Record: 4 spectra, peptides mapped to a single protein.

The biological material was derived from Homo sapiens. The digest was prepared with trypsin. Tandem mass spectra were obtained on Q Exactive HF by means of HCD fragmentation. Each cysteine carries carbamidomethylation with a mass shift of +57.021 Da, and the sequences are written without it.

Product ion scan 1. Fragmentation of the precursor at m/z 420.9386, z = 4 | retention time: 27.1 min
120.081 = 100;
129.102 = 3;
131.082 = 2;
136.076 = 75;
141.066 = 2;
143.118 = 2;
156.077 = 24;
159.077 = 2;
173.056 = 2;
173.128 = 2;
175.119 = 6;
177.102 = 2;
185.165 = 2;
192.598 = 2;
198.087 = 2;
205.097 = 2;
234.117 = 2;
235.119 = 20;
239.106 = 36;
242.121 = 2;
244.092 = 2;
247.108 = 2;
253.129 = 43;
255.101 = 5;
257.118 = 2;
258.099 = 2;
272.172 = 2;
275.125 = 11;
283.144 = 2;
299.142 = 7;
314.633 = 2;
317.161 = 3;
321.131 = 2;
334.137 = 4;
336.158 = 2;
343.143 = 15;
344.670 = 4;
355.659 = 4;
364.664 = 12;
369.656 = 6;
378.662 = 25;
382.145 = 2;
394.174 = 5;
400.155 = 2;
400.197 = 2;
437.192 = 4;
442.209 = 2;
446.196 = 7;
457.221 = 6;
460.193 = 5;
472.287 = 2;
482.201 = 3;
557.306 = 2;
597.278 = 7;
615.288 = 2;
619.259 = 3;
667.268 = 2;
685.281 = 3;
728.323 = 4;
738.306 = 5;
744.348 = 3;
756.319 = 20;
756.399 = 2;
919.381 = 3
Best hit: HHHTDGAYFGTGFPH (firm)
Fragment assignments:
120.081 = 100 <immonium F>;
129.102 = 3 <none>;
131.082 = 2 <int. GT-CO>;
136.076 = 75 <immonium Y>;
141.066 = 2 <int. GT-H2O>;
143.118 = 2 <none>;
156.077 = 24 <y1>;
159.077 = 2 <int. GT>;
173.056 = 2 <int. DG>;
173.128 = 2 <none>;
175.119 = 6 <none>;
177.102 = 2 <int. FG-CO>;
185.165 = 2 <none>;
192.598 = 2 <none>;
198.087 = 2 <none>;
205.097 = 2 <int. FG>;
234.117 = 2 <none>;
235.119 = 20 <y2-H2O>;
239.106 = 36 <none>;
242.121 = 2 <none>;
244.092 = 2 <int. DGA>;
247.108 = 2 <none>;
253.129 = 43 <y2>;
255.101 = 5 <none>;
257.118 = 2 <b4 2+>;
258.099 = 2 <none>;
272.172 = 2 <none>;
275.125 = 11 <b2>;
283.144 = 2 <none>;
299.142 = 7 <y6-H2O 2+>;
314.633 = 2 <b5 2+>;
317.161 = 3 <none>;
321.131 = 2 <none>;
334.137 = 4 <b6-H2O 2+>;
336.158 = 2 <none>;
343.143 = 15 <b6 2+>;
344.670 = 4 <none>;
355.659 = 4 <none>;
364.664 = 12 <none>;
369.656 = 6 <b7-H2O 2+>;
378.662 = 25 <b7 2+>;
382.145 = 2 <none>;
394.174 = 5 <b3-H2O>;
400.155 = 2 <none>;
400.197 = 2 <y3>;
437.192 = 4 <none>;
442.209 = 2 <none>;
446.196 = 7 <none>;
457.221 = 6 <y4>;
460.193 = 5 <b8 2+>;
472.287 = 2 <none>;
482.201 = 3 <none>;
557.306 = 2 <none>;
597.278 = 7 <y6-H2O>;
615.288 = 2 <y6>;
619.259 = 3 <none>;
667.268 = 2 <b6-H2O>;
685.281 = 3 <b6>;
728.323 = 4 <a7>;
738.306 = 5 <b7-H2O>;
744.348 = 3 <y7-H2O>;
756.319 = 20 <b7>;
756.399 = 2 <none>;
919.381 = 3 <b8>

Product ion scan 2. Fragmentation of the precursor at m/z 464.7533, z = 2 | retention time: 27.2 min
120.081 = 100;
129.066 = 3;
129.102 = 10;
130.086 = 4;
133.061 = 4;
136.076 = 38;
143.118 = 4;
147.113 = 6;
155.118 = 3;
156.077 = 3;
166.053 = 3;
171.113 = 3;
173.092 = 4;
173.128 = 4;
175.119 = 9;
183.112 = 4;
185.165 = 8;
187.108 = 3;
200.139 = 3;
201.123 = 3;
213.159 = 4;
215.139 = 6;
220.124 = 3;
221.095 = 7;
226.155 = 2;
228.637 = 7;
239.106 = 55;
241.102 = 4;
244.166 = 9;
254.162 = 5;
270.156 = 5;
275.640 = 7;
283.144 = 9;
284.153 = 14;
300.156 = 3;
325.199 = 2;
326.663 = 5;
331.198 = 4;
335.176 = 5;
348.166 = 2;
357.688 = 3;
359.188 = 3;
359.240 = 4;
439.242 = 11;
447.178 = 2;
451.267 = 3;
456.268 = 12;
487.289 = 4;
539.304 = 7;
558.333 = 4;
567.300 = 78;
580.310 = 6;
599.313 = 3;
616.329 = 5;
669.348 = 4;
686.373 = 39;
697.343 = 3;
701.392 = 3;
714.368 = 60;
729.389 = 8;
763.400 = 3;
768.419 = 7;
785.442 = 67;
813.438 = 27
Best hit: RPANQFVP (good)
Fragment assignments:
120.081 = 100 <immonium F>;
129.066 = 3 <none>;
129.102 = 10 <none>;
130.086 = 4 <none>;
133.061 = 4 <none>;
136.076 = 38 <none>;
143.118 = 4 <none>;
147.113 = 6 <none>;
155.118 = 3 <none>;
156.077 = 3 <none>;
166.053 = 3 <none>;
171.113 = 3 <none>;
173.092 = 4 <none>;
173.128 = 4 <none>;
175.119 = 9 <none>;
183.112 = 4 <none>;
185.165 = 8 <none>;
187.108 = 3 <none>;
200.139 = 3 <none>;
201.123 = 3 <none>;
213.159 = 4 <none>;
215.139 = 6 <y2>;
220.124 = 3 <b4 2+>;
221.095 = 7 <none>;
226.155 = 2 <none>;
228.637 = 7 <none>;
239.106 = 55 <none>;
241.102 = 4 <none>;
244.166 = 9 <none>;
254.162 = 5 <b2>;
270.156 = 5 <none>;
275.640 = 7 <b5-NH3 2+>;
283.144 = 9 <none>;
284.153 = 14 <b5 2+>;
300.156 = 3 <none>;
325.199 = 2 <b3>;
326.663 = 5 <none>;
331.198 = 4 <none>;
335.176 = 5 <none>;
348.166 = 2 <none>;
357.688 = 3 <b6 2+>;
359.188 = 3 <none>;
359.240 = 4 <none>;
439.242 = 11 <b4>;
447.178 = 2 <none>;
451.267 = 3 <none>;
456.268 = 12 <none>;
487.289 = 4 <none>;
539.304 = 7 <a5>;
558.333 = 4 <none>;
567.300 = 78 <b5>;
580.310 = 6 <none>;
599.313 = 3 <none>;
616.329 = 5 <none>;
669.348 = 4 <none>;
686.373 = 39 <a6>;
697.343 = 3 <b6-NH3>;
701.392 = 3 <none>;
714.368 = 60 <b6>;
729.389 = 8 <none>;
763.400 = 3 <none>;
768.419 = 7 <none>;
785.442 = 67 <a7>;
813.438 = 27 <b7>

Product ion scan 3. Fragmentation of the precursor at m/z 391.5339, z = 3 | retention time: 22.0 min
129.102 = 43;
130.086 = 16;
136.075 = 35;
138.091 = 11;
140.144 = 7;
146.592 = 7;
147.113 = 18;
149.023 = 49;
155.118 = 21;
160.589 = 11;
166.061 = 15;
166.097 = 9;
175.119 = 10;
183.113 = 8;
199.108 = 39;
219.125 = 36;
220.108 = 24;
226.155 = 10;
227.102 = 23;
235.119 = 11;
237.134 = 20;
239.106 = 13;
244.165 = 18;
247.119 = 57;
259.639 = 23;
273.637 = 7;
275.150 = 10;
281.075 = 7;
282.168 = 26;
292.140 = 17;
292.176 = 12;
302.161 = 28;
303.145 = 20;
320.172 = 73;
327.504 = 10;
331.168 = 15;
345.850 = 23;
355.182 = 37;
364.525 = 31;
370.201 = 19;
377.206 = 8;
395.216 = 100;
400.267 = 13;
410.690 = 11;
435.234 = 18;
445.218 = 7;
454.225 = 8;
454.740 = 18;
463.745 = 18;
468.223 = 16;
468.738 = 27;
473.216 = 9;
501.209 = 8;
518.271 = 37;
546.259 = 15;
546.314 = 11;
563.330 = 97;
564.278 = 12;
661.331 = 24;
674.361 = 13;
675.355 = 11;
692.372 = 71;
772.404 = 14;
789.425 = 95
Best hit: M[+15.9949]VHPEYRPK (firm)
Fragment assignments:
129.102 = 43 <y1-H2O>;
130.086 = 16 <y1-NH3>;
136.075 = 35 <immonium Y>;
138.091 = 11 <none>;
140.144 = 7 <none>;
146.592 = 7 <none>;
147.113 = 18 <y1>;
149.023 = 49 <none>;
155.118 = 21 <none>;
160.589 = 11 <none>;
166.061 = 15 <none>;
166.097 = 9 <none>;
175.119 = 10 <none>;
183.113 = 8 <b2-CH4SO>;
199.108 = 39 <none>;
219.125 = 36 <none>;
220.108 = 24 <none>;
226.155 = 10 <y2-H2O>;
227.102 = 23 <none>;
235.119 = 11 <none>;
237.134 = 20 <none>;
239.106 = 13 <none>;
244.165 = 18 <y2>;
247.119 = 57 <none>;
259.639 = 23 <none>;
273.637 = 7 <none>;
275.150 = 10 <none>;
281.075 = 7 <none>;
282.168 = 26 <y4 2+>;
292.140 = 17 <none>;
292.176 = 12 <none>;
302.161 = 28 <none>;
303.145 = 20 <none>;
320.172 = 73 <b3-CH4SO>;
327.504 = 10 <none>;
331.168 = 15 <none>;
345.850 = 23 <none>;
355.182 = 37 <none>;
364.525 = 31 <none>;
370.201 = 19 <p-CH4SO 3+>;
377.206 = 8 <none>;
395.216 = 100 <y6 2+>;
400.267 = 13 <y3>;
410.690 = 11 <none>;
435.234 = 18 <none>;
445.218 = 7 <none>;
454.225 = 8 <none>;
454.740 = 18 <y7-H2O 2+>;
463.745 = 18 <y7 2+>;
468.223 = 16 <none>;
468.738 = 27 <none>;
473.216 = 9 <none>;
501.209 = 8 <none>;
518.271 = 37 <none>;
546.259 = 15 <none>;
546.314 = 11 <none>;
563.330 = 97 <y4>;
564.278 = 12 <none>;
661.331 = 24 <none>;
674.361 = 13 <y5-H2O>;
675.355 = 11 <none>;
692.372 = 71 <y5>;
772.404 = 14 <y6-NH3>;
789.425 = 95 <y6>

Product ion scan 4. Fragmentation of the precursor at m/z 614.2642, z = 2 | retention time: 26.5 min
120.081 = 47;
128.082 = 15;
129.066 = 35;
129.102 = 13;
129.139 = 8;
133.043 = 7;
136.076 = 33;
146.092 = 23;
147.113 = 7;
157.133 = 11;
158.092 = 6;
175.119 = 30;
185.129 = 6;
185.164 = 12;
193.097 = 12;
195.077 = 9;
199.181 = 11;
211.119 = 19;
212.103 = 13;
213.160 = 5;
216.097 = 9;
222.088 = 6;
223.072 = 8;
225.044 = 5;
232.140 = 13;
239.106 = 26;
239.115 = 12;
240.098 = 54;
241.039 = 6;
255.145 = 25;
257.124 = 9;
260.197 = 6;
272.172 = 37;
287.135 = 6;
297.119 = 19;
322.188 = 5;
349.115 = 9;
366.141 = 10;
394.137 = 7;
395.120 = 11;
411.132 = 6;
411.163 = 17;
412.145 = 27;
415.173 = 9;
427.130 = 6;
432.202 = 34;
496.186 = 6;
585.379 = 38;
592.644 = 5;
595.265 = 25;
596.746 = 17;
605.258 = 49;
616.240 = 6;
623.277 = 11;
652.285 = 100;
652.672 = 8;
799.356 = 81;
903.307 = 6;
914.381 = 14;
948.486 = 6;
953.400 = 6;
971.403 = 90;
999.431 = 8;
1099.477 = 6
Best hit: QQGDFGYCPR (firm)
Fragment assignments:
120.081 = 47 <immonium F>;
128.082 = 15 <none>;
129.066 = 35 <none>;
129.102 = 13 <none>;
129.139 = 8 <none>;
133.043 = 7 <immonium C(cam)>;
136.076 = 33 <immonium Y>;
146.092 = 23 <none>;
147.113 = 7 <none>;
157.133 = 11 <none>;
158.092 = 6 <y1-NH3>;
175.119 = 30 <y1>;
185.129 = 6 <none>;
185.164 = 12 <none>;
193.097 = 12 <none>;
195.077 = 9 <none>;
199.181 = 11 <none>;
211.119 = 19 <none>;
212.103 = 13 <none>;
213.160 = 5 <none>;
216.097 = 9 <none>;
222.088 = 6 <none>;
223.072 = 8 <none>;
225.044 = 5 <none>;
232.140 = 13 <none>;
239.106 = 26 <none>;
239.115 = 12 <b2-H2O>;
240.098 = 54 <b2-NH3>;
241.039 = 6 <none>;
255.145 = 25 <y2-NH3>;
257.124 = 9 <b2>;
260.197 = 6 <none>;
272.172 = 37 <y2>;
287.135 = 6 <none>;
297.119 = 19 <b3-NH3>;
322.188 = 5 <none>;
349.115 = 9 <none>;
366.141 = 10 <none>;
394.137 = 7 <none>;
395.120 = 11 <none>;
411.132 = 6 <none>;
411.163 = 17 <b4-H2O>;
412.145 = 27 <b4-NH3>;
415.173 = 9 <y3-NH3>;
427.130 = 6 <none>;
432.202 = 34 <y3>;
496.186 = 6 <none>;
585.379 = 38 <none>;
592.644 = 5 <none>;
595.265 = 25 <y4>;
596.746 = 17 <none>;
605.258 = 49 <p-H2O 2+>;
616.240 = 6 <b6-NH3>;
623.277 = 11 <none>;
652.285 = 100 <y5>;
652.672 = 8 <none>;
799.356 = 81 <y6>;
903.307 = 6 <none>;
914.381 = 14 <y7>;
948.486 = 6 <none>;
953.400 = 6 <y8-H2O>;
971.403 = 90 <y8>;
999.431 = 8 <none>;
1099.477 = 6 <none>

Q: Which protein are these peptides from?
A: Casein kinase II subunit beta (CSNK2B, P67870).

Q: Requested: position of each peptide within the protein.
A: QQGDFGYCPR (102-111), HHHTDGAYFGTGFPH (151-165), MVHPEYRPK (169-177), RPANQFVP (178-185).

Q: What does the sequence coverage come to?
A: Covered: 42 of 215 residues = 20%.